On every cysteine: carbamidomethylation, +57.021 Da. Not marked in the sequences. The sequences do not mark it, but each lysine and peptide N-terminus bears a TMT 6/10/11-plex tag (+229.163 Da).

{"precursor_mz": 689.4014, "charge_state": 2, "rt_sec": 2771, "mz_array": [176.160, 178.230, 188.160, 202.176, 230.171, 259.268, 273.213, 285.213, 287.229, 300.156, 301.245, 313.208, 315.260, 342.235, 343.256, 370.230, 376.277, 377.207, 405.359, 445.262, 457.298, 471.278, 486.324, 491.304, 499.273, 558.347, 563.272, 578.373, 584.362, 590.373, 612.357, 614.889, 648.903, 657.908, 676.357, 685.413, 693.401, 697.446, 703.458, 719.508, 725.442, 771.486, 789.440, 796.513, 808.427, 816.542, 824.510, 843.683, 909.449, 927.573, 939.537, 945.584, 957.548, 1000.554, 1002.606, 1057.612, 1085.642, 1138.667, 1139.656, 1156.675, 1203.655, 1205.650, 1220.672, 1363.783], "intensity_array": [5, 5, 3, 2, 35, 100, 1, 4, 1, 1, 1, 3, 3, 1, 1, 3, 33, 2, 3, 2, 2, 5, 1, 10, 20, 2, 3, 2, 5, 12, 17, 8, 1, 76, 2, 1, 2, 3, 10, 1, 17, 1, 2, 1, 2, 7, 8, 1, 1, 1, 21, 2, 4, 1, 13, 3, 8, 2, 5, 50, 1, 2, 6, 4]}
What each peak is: y1 +K at 376.277, y3 +TT at 578.373, y4 +D at 693.401, y5 +N[Deamidated] at 808.427, b1 +I at 343.256, b2 +N at 457.298, b4 +IN[Deamidated] at 685.413, a1 at 315.260, whole tag at 230.171
Assignment: ININ[Deamidated]DTTK [80%]

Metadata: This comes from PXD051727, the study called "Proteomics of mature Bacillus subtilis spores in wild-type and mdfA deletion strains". The sample is from Bacillus subtilis PY79. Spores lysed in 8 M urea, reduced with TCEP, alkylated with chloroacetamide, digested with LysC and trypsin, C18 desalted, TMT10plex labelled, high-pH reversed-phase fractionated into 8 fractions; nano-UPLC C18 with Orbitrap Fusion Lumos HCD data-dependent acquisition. Experimental condition: strain: PY79; material: mature spores; extract: high pH reversed-phase peptide fraction; fraction: 3. The proteins were cleaved with trypsin.